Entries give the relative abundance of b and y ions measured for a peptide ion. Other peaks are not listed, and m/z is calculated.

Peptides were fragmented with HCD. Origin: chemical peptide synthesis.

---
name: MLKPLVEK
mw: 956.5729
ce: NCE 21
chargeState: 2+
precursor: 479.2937
mz: [147.113, 245.132, 276.155, 357.231, 373.227, 413.773, 585.361, 682.432, 713.456, 811.475, 826.540]
intensity: [20, 45, 11, 35, 7, 18, 100, 10, 91, 19, 28]
assignment: ["y1+", "b2+", "y2+", "y6++", "b3+", "y7++", "y5+", "b6+", "y6+", "b7+", "y7+"]

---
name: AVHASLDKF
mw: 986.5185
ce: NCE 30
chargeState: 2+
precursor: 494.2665
mz: [166.086, 171.113, 290.166, 294.181, 308.172, 379.209, 409.208, 411.727, 458.748, 466.241, 579.325, 609.324, 680.361, 694.352, 817.420, 822.447]
intensity: [32, 5, 8, 17, 39, 17, 100, 9, 5, 9, 4, 12, 23, 27, 17, 6]
assignment: ["y1+", "b2+", "b6++", "y2+", "b3+", "b4+", "y3+", "b8++", "y8++", "b5+", "b6+", "y5+", "y6+", "b7+", "y7+", "b8+"]

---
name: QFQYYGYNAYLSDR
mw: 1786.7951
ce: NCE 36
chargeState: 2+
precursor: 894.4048
mz: [175.119, 276.134, 290.146, 377.178, 404.193, 490.262, 567.256, 653.325, 724.362, 838.405, 1001.469, 1058.490, 1221.553, 1384.617, 1512.675]
intensity: [63, 43, 6, 21, 38, 19, 3, 20, 20, 29, 21, 100, 75, 39, 14]
assignment: ["y1+", "b2+", "y2+", "y3+", "b3+", "y4+", "b4+", "y5+", "y6+", "y7+", "y8+", "y9+", "y10+", "y11+", "y12+"]

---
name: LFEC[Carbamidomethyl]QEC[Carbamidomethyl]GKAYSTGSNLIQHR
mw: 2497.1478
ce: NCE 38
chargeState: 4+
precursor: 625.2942
mz: [175.119, 261.160, 277.164, 312.178, 333.706, 390.202, 440.236, 462.754, 513.278, 553.320, 556.794, 666.405, 673.844, 766.402, 780.448, 846.418, 867.480, 910.939, 924.501, 974.968, 1025.549, 1054.984, 1112.581, 1275.644, 1346.681]
intensity: [68, 33, 5, 42, 3, 6, 91, 5, 2, 100, 4, 37, 3, 4, 28, 5, 24, 3, 50, 2, 26, 3, 37, 22, 16]
assignment: ["y1+", "b2+", "y4++", "y2+", "y5++", "b3+", "y3+", "y8++", "y9++", "y4+", "y10++", "y5+", "y12++", "y14++", "y6+", "y15++", "y7+", "y16++", "y8+", "y17++", "y9+", "y18++", "y10+", "y11+", "y12+"]

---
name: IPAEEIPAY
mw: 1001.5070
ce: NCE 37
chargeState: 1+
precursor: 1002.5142
mz: [182.081, 211.144, 253.118, 282.181, 350.171, 411.224, 463.255, 540.266, 653.350]
intensity: [5, 39, 13, 25, 34, 63, 4, 100, 3]
assignment: ["y1+", "b2+", "y2+", "b3+", "y3+", "b4+", "y4+", "b5+", "b6+"]

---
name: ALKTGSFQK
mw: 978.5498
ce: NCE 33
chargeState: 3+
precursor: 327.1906
mz: [147.113, 185.128, 275.171, 398.222, 422.240, 471.293, 509.272, 566.293, 667.341, 795.436]
intensity: [61, 14, 28, 12, 26, 5, 14, 33, 100, 12]
assignment: ["y1+", "b2+", "y2+", "y7++", "y3+", "b5+", "y4+", "y5+", "y6+", "y7+"]

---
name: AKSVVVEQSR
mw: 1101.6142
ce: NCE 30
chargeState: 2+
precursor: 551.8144
mz: [175.119, 200.139, 262.151, 287.171, 386.240, 390.210, 485.308, 516.296, 519.252, 584.377, 618.321, 717.389, 816.457, 903.489]
intensity: [2, 39, 2, 9, 8, 5, 5, 13, 15, 3, 28, 44, 25, 100]
assignment: ["y1+", "b2+", "y2+", "b3+", "b4+", "y3+", "b5+", "y9++", "y4+", "b6+", "y5+", "y6+", "y7+", "y8+"]

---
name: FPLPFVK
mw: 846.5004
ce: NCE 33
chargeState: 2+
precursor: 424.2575
mz: [147.113, 245.128, 245.655, 246.181, 350.723, 358.213, 393.250, 455.265, 490.302, 603.386, 700.439]
intensity: [10, 39, 3, 19, 23, 7, 7, 7, 100, 21, 18]
assignment: ["y1+", "b2+", "y4++", "y2+", "y6++", "b3+", "y3+", "b4+", "y4+", "y5+", "y6+"]

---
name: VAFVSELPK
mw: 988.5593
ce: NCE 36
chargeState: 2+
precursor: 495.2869
mz: [147.113, 171.113, 244.166, 318.181, 357.250, 486.292, 573.324, 672.393, 819.461, 890.498]
intensity: [9, 32, 100, 11, 19, 4, 48, 29, 24, 15]
assignment: ["y1+", "b2+", "y2+", "b3+", "y3+", "y4+", "y5+", "y6+", "y7+", "y8+"]

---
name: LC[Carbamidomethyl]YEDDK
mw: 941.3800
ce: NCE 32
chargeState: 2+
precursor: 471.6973
mz: [147.113, 262.140, 274.122, 377.167, 415.155, 506.209, 669.273, 829.303]
intensity: [36, 60, 31, 17, 8, 26, 100, 83]
assignment: ["y1+", "y2+", "b2+", "y3+", "y6++", "y4+", "y5+", "y6+"]

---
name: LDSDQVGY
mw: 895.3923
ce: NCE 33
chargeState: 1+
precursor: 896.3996
mz: [182.081, 229.118, 239.103, 316.150, 338.171, 431.177, 559.236, 658.304]
intensity: [16, 98, 45, 40, 12, 91, 100, 36]
assignment: ["y1+", "b2+", "y2+", "b3+", "y3+", "b4+", "b5+", "b6+"]

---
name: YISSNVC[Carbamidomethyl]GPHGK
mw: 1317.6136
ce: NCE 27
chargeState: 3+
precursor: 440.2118
mz: [147.113, 204.134, 277.155, 328.153, 341.193, 364.187, 377.687, 434.708, 438.246, 478.224, 495.267, 521.740, 578.282, 655.298, 754.366, 868.409, 955.441, 1042.474]
intensity: [31, 22, 18, 4, 4, 3, 4, 21, 11, 20, 35, 100, 20, 71, 19, 16, 6, 5]
assignment: ["y1+", "y2+", "b2+", "y6++", "y3+", "b3+", "y7++", "y8++", "y4+", "y9++", "y5+", "y10++", "y11++", "y6+", "y7+", "y8+", "y9+", "y10+"]

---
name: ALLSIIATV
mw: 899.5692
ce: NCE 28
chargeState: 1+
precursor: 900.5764
mz: [185.128, 219.134, 290.171, 298.213, 385.245, 403.255, 498.329, 516.339, 611.413, 682.450, 783.497]
intensity: [22, 10, 3, 43, 100, 5, 91, 7, 34, 12, 12]
assignment: ["b2+", "y2+", "y3+", "b3+", "b4+", "y4+", "b5+", "y5+", "b6+", "b7+", "b8+"]